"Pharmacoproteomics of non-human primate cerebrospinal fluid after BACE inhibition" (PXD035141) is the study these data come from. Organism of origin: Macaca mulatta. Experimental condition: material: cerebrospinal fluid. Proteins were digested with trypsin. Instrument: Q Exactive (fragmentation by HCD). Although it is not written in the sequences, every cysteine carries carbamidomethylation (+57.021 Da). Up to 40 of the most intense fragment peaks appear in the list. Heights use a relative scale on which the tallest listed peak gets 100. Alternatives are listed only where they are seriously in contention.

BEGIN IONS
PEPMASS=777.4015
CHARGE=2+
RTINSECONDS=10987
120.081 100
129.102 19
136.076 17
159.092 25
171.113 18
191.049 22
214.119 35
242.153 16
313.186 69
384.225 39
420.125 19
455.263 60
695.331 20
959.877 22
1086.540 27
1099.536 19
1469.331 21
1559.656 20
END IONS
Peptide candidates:
* [+43.0058]-GIVAAFYSGPSLSNK, 0.40
Measured neutral mass: 1552.788 Da
Assigned peaks:
mz,ion
120.081,F immonium
313.186,b3
455.263,b5
384.225,b4
214.119,b2
129.102,y1-18
1099.536,y10
171.113,VA internal
136.076,Y immonium